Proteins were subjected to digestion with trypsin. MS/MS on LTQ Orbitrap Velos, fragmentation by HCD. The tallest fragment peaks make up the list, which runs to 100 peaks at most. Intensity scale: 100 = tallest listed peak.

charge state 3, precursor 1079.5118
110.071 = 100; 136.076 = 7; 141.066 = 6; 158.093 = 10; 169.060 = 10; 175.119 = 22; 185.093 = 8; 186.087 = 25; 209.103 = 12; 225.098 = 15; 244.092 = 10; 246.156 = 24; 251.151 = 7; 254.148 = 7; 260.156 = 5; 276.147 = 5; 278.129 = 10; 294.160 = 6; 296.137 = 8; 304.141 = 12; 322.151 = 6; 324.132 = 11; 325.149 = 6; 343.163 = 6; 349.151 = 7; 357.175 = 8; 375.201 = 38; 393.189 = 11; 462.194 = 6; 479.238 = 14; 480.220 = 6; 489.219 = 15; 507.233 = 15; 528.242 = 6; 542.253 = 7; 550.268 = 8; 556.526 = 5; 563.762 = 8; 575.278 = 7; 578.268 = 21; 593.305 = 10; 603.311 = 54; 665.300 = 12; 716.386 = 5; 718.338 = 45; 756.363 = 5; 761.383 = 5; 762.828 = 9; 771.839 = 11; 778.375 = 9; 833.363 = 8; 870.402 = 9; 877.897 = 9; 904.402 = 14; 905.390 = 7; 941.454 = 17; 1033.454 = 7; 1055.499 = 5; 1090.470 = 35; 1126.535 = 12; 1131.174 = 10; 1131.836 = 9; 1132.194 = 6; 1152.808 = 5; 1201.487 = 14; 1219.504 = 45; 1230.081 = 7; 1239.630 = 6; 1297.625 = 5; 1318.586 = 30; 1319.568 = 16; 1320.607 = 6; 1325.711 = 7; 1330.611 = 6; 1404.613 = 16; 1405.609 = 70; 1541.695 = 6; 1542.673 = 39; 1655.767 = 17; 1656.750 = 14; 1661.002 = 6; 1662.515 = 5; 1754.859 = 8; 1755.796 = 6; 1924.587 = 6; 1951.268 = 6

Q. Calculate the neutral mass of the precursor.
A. Subtract 1.00728 from the m/z and multiply the result by 3: 3235.514 Da.

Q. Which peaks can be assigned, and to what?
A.
110.071	Imm-H
1405.609	y13
603.311	y5
718.338	y6
1219.504	y11
1542.673	y14
375.201	y3
1090.470	y10
1318.586	y12
186.087	b2
246.156	y2
175.119	y1
578.268	b6
941.454	b9
1655.767	y15
225.098	internal-SH
489.219	b5-18
507.233	b5
479.238	a5
904.402	y8
1201.487	y11-18
209.103	internal-HA
1126.535	b11
304.141	internal-PSH-18
665.300	b7
771.839	y14^2
393.189	internal-PSHA
593.305	internal-PSHASL
244.092	internal-QD
169.060	b2-17
158.093	a2
762.828	y14-18^2
778.375	b8
563.762	b11^2
833.363	y7
357.175	internal-LQD
296.137	internal-SHA
185.093	internal-PS
1230.081	y22^2
349.151	internal-YNA
1033.454	y9
136.076	Imm-Y
251.151	internal-LH
322.151	internal-PSH
1239.630	b12
480.220	internal-PSHAS
343.163	internal-QDV
528.242	b10^2
1055.499	b10

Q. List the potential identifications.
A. ANPSHASLYNALQDVLHSVQ[+0.9840]GEADDLDEAR (very high)

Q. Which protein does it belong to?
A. Translation initiation factor eIF-2B (FQA18_04565, A0A6C0UW22), residues 56 to 85; number of other genes with the same peptide: 1.